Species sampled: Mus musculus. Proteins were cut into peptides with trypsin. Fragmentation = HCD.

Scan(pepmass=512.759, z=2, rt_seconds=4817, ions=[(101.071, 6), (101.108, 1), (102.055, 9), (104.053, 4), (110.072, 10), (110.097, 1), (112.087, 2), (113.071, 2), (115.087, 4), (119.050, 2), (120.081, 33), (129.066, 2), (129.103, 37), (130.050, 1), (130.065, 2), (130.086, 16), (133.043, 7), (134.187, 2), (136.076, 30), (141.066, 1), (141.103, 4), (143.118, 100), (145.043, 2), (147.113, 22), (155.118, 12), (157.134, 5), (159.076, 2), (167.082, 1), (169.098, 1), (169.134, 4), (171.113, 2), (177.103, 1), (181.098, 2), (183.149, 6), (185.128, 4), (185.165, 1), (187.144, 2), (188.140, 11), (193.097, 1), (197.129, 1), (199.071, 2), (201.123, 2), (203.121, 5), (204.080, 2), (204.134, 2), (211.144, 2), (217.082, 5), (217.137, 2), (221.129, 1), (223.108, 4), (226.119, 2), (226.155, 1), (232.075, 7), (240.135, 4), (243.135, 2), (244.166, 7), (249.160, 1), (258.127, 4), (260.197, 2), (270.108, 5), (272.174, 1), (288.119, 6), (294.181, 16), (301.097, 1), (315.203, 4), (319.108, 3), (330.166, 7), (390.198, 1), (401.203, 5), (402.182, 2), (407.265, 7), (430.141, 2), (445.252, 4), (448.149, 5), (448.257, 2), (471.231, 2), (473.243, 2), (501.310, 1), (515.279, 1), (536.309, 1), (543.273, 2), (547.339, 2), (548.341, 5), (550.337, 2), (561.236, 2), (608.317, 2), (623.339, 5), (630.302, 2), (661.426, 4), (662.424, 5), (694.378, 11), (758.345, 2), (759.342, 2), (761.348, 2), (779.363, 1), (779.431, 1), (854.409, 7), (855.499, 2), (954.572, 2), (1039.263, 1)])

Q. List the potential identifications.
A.
* (cam)-LC(cam)ASELFK	0.90

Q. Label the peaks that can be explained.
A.
  101.11 imm K
  102.06 imm E
  120.08 imm F
  129.10 y1-H2O
  130.09 y1-NH3
  133.04 imm C(cam)
  141.07 internal AS-H2O
  143.12 a1
  147.11 y1
  159.08 internal AS
  171.11 b1
  199.07 internal SE-H2O
  204.08 internal C(cam)A-CO
  217.08 internal SE
  232.08 internal C(cam)A
  243.14 internal EL
  270.11 internal ASE-H2O
  288.12 internal ASE
  294.18 y2
  301.10 internal C(cam)AS-H2O
  319.11 internal C(cam)AS
  330.17 internal SEL
  401.20 internal ASEL
  402.18 b3
  407.27 y3
  448.15 internal C(cam)ASE
  536.31 y4
  623.34 y5
  694.38 y6
  854.41 y7